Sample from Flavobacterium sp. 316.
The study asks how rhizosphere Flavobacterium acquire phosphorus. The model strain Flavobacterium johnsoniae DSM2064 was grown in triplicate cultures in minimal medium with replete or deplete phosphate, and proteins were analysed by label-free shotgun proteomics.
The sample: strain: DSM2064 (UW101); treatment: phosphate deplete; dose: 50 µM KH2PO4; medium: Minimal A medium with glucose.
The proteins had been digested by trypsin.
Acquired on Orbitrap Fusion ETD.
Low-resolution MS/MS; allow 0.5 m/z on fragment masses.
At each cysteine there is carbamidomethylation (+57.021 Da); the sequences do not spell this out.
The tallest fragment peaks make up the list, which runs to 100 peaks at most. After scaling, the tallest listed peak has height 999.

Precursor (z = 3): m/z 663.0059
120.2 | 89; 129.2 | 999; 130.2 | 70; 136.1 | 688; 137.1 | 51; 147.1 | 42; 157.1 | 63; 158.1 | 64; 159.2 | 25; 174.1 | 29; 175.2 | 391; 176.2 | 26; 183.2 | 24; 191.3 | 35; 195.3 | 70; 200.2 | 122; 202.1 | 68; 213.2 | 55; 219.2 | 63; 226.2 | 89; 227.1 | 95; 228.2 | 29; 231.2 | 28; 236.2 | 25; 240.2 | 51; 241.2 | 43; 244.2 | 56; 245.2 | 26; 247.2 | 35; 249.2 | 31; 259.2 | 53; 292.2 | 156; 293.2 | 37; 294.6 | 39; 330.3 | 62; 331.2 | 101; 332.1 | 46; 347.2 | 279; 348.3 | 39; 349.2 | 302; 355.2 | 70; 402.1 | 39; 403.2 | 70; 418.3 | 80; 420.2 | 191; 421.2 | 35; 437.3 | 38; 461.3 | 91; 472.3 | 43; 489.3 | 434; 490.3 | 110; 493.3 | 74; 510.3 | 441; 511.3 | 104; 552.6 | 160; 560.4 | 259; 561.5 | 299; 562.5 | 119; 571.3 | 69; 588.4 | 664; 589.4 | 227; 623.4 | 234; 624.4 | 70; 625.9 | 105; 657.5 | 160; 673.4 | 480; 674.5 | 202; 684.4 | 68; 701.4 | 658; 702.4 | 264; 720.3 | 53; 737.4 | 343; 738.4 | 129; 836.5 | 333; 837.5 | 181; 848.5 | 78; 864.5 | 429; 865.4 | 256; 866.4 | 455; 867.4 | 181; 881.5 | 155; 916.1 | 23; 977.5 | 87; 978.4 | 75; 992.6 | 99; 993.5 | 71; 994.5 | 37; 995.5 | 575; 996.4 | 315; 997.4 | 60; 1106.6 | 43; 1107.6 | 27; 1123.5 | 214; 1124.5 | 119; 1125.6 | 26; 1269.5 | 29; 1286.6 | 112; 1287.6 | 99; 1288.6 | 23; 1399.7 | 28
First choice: no confident match
Measured neutral mass: 1985.996 Da